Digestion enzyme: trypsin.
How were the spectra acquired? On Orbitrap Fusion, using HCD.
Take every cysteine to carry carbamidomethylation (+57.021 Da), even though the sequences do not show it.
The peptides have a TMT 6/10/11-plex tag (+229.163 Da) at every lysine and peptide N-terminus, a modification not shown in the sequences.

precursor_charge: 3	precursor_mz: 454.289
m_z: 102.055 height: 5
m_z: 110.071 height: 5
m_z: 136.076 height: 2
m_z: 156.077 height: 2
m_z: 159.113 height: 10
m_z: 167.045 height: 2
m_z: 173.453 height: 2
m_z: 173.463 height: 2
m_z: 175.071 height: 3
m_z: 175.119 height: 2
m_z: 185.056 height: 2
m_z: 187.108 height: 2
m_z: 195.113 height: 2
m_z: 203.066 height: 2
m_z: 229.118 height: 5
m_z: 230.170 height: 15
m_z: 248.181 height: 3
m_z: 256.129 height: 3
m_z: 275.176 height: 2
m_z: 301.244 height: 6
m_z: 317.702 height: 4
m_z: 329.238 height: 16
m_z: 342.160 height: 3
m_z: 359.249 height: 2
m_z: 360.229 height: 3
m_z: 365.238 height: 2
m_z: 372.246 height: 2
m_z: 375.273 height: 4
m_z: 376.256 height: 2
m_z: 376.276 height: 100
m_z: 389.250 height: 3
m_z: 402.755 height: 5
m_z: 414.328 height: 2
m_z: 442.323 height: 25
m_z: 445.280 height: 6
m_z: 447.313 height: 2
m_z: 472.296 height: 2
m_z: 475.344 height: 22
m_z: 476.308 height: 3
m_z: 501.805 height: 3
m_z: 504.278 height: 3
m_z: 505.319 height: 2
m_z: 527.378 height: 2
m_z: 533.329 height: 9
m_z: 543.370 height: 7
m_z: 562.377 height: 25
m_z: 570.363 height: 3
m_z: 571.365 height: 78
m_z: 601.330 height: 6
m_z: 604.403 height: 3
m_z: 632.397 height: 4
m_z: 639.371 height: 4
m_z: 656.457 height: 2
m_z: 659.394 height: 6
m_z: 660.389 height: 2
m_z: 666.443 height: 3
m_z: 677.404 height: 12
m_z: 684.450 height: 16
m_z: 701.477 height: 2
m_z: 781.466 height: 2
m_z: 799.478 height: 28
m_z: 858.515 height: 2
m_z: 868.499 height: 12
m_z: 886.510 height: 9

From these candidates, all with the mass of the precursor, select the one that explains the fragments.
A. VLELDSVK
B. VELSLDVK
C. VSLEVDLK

A

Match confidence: 99%
Peak labels:
- 102.055: imm(E)
- 159.113: SV-CO internal
- 175.071: DS-CO internal
- 185.056: DS-H2O internal
- 187.108: SV internal
- 203.066: DS internal
- 229.118: LD internal
- 230.170: cleaved tag
- 301.244: a1+
- 329.238: b1+
- 359.249: y1-NH3+
- 376.276: y1+
- 414.328: a2+
- 442.323: b2+
- 475.344: y2+
- 543.370: a3+
- 562.377: y3+
- 571.365: b3+
- 656.457: a4+
- 659.394: y4-H2O+
- 666.443: b4-H2O+
- 677.404: y4+
- 684.450: b4+
- 781.466: b5-H2O+
- 799.478: b5+
- 858.515: a6+
- 868.499: b6-H2O+
- 886.510: b6+